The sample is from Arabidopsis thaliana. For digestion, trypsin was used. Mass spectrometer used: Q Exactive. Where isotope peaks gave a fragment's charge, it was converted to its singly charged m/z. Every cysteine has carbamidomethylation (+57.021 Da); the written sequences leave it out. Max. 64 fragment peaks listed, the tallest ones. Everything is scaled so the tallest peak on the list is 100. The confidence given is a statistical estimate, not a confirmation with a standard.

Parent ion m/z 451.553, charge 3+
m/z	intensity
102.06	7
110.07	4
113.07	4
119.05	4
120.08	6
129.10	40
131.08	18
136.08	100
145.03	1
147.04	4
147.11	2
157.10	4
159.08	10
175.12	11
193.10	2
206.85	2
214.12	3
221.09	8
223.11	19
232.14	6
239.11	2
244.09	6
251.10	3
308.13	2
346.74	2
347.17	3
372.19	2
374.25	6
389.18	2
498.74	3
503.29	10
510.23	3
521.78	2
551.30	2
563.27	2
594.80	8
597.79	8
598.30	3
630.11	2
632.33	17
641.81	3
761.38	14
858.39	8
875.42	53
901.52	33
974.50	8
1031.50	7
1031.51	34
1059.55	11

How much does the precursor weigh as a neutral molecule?
1351.637 Da, found by subtracting 1.00728 from the m/z and multiplying the difference by 3.

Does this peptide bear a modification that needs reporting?
No, there is none to report.

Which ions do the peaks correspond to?
mz,ion
136.08,imm. Y
875.42,y7
129.10,int GV-CO
1031.51,y9
223.11,int SY-CO
131.08,a2
632.33,y5
761.38,y6
175.12,y1
159.08,b2
503.29,y4
597.79,y10++
221.09,int YG
858.39,y7-NH3
974.50,y8
102.06,imm. E
374.25,y3
244.09,int NE
157.10,int GV
251.10,int SY
214.12,int VN
372.19,y6-H2O++
193.10,int YG-CO
308.13,int SYG

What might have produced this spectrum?
ASYGVNEEEAKR
Est. probability: 0.99